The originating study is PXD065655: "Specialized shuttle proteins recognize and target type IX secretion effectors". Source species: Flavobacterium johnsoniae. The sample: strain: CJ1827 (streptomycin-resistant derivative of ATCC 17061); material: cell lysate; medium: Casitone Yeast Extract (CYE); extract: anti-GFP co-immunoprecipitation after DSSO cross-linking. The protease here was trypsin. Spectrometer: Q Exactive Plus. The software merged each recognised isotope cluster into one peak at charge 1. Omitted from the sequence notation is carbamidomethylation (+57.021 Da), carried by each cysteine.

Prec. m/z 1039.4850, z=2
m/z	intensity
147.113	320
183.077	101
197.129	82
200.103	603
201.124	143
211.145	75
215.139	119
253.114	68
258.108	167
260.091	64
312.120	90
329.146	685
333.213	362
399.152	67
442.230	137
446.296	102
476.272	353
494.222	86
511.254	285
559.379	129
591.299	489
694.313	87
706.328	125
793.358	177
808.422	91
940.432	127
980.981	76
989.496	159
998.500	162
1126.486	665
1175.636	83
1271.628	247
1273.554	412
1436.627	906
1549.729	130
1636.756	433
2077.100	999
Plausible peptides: {"AQEISIYFGEFSDN[+0.9840]DITK": "98%"}
Modified residues: deamidation on N14
Elemental formula: C93H136N20O34
Mass error: +1.3 ppm
Bonds covered: 12 of 17
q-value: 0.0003
Taxon: Flavobacterium johnsoniae
Precursor neutral mass: 2076.955 Da
Assigned peaks:
y1 +K	147.113
y4 +DIT	476.272
y5 +N[+0.9840]	591.299
y6 +D	706.328
y7 +S	793.358
y8 +F	940.432
y10 +GE	1126.486
y11 +F	1273.554
y12 +Y	1436.627
y14 +SI	1636.756
b2 +AQ	200.103
b3 +E	329.146
b4 +I	442.230
b2-NH3	183.077
b3-NH3	312.120
b5-H2O	511.254
internal-IT-H2O	197.129
internal-IS	201.124
internal-IT	215.139
internal-QE	258.108